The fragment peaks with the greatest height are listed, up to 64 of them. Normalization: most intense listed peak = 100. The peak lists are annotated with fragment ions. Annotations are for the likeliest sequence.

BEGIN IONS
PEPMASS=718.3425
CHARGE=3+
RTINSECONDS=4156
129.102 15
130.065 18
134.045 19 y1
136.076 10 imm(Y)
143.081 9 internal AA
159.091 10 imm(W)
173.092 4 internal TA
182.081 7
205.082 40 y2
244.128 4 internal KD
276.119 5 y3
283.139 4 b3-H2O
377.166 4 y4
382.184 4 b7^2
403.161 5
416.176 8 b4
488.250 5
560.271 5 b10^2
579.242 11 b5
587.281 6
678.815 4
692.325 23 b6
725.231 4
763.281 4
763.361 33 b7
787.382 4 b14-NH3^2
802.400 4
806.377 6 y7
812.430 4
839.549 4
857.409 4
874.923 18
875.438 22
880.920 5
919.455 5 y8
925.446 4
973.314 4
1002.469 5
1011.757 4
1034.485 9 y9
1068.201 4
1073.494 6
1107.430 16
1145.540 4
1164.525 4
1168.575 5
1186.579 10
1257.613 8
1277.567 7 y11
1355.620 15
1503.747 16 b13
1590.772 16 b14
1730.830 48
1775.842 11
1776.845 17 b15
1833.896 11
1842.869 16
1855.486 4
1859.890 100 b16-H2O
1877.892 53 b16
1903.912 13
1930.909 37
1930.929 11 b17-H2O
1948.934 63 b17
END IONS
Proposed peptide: DGKDYIALNEDLRSWTAAD, 50% or DGKDYLALNEDLRSWTAAD, 50%
Leucine and isoleucine cannot be told apart here.

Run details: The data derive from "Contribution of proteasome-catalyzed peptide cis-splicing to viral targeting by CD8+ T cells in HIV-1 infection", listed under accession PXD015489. Source organism: Homo sapiens. Experimental condition: strain: C8166; material: T cell line cells; treatment: uninfected; extract: HLA class I-bound peptides (W6/32 immunoprecipitation). Digestion: none; peptides measured without protease treatment. The spectra were recorded on Orbitrap Fusion Lumos.